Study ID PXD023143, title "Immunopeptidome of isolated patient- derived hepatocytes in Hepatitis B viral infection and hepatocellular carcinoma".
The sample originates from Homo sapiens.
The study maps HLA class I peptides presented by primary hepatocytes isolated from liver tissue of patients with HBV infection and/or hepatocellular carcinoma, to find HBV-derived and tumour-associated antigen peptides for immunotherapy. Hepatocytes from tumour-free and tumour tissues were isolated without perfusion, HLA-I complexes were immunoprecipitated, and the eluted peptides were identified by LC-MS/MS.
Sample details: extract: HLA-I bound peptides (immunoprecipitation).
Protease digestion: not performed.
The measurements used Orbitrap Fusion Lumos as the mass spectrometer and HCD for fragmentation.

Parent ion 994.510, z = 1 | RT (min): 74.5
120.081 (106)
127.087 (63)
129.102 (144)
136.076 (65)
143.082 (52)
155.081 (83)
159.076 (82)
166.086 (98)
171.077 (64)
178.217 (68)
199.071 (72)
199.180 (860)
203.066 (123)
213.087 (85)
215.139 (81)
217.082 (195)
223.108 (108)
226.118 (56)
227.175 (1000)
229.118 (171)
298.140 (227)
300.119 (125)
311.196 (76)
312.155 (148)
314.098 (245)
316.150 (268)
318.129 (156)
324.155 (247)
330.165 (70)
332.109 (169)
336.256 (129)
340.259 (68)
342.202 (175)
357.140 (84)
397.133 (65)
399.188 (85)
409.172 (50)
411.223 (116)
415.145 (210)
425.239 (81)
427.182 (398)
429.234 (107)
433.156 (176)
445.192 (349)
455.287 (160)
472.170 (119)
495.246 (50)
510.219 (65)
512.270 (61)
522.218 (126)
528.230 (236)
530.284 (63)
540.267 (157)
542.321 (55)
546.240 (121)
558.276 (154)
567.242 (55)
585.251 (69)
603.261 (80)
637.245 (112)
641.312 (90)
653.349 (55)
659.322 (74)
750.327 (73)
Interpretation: LIIDSETGF (more likely than not, 65%) or DSLLLETGF (less likely, 30%)
Observed mass: 993.503 Da
Ion assignments, assuming the first:
120.081 (106) <immonium F>
127.087 (63) <?>
129.102 (144) <?>
136.076 (65) <?>
143.082 (52) <?>
155.081 (83) <?>
159.076 (82) <?>
166.086 (98) <y1>
171.077 (64) <?>
178.217 (68) <?>
199.071 (72) <?>
199.180 (860) <a2>
203.066 (123) <?>
213.087 (85) <?>
215.139 (81) <?>
217.082 (195) <?>
223.108 (108) <y2>
226.118 (56) <?>
227.175 (1000) <b2>
229.118 (171) <?>
298.140 (227) <internal IDS-H2O>
300.119 (125) <internal SET-H2O>
311.196 (76) <?>
312.155 (148) <?>
314.098 (245) <internal DSE-H2O>
316.150 (268) <internal IDS>
318.129 (156) <internal SET>
324.155 (247) <y3>
330.165 (70) <?>
332.109 (169) <internal DSE>
336.256 (129) <?>
340.259 (68) <b3>
342.202 (175) <internal IID>
357.140 (84) <?>
397.133 (65) <?>
399.188 (85) <?>
409.172 (50) <?>
411.223 (116) <?>
415.145 (210) <?>
425.239 (81) <?>
427.182 (398) <?>
429.234 (107) <internal IIDS>
433.156 (176) <internal DSET>
445.192 (349) <internal IDSE>
455.287 (160) <b4>
472.170 (119) <?>
495.246 (50) <?>
510.219 (65) <?>
512.270 (61) <?>
522.218 (126) <y5-H2O>
528.230 (236) <?>
530.284 (63) <?>
540.267 (157) <?>
542.321 (55) <b5>
546.240 (121) <?>
558.276 (154) <?>
567.242 (55) <?>
585.251 (69) <?>
603.261 (80) <?>
637.245 (112) <y6-H2O>
641.312 (90) <?>
653.349 (55) <b6-H2O>
659.322 (74) <?>
750.327 (73) <y7-H2O>